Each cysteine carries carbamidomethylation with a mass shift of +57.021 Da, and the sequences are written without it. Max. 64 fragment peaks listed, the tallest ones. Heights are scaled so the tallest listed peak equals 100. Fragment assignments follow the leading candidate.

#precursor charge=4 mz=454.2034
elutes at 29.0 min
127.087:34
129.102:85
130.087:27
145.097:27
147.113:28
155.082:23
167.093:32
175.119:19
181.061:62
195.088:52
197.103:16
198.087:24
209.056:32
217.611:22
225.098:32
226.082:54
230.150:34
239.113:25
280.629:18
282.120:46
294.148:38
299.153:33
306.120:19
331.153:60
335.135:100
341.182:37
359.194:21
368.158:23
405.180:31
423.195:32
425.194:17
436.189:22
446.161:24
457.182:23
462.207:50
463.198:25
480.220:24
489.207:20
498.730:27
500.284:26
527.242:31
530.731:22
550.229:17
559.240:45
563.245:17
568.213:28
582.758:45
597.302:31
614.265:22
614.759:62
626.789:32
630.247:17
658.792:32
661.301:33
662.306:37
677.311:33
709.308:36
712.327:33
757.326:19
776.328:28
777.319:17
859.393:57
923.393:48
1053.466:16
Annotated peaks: y1+ +K at 147.113, y2+ +M(+15.99) at 294.148, y3+ +E at 423.195, y4++ +H at 280.629, y5+ +T at 661.301, y5++ at 331.153, y6+ +D at 776.328, y7+ +F at 923.393, y7++ at 462.207, y8++ +H at 530.731, y9++ +G at 559.240, y11++ +AQ at 658.792, y12++ +T at 709.308, y1-H2O+ at 129.102, y1-NH3+ at 130.087, y2-CH4SO+ at 230.150, y3-CH4SO+ at 359.194, y3-H2O+ at 405.180, y5-CH4SO+ at 597.302, y5-CH4SO++ at 299.153, y6-CH4SO+ at 712.327, y7-CH4SO+ at 859.393, y8-CH4SO++ at 498.730, y9-CH4SO++ at 527.242, y9-H2O++ at 550.229, y10-H2O++ at 614.265, y10-NH3++ at 614.759, y11-CH4SO++ at 626.789, y12-CH4SO++ at 677.311, b2-H2O+ at 225.098, b2-NH3+ at 226.082, b3-H2O+ at 282.120, b5-H2O+ at 480.220, int. THE at 368.158, int. GHFD at 457.182
ID: QNGPTAQGHFDTHEM(+15.99)K, 99%
Modifications: oxidation on M15; Formula: C75H112N24O27S; Calculated monoisotopic mass: 1812.7849 Da; Error: -0.2 ppm; Explained intensity: 59%; Bond coverage: 11 of 15; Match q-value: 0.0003; From protein: Fumarate reductase, iron-sulfur protein (frdB, D8DXM5); Protein positions: 14-29

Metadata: Sample from Segatella baroniae B14. Cleavage enzyme: trypsin. Fragmentation: HCD; instrument: Q Exactive HF.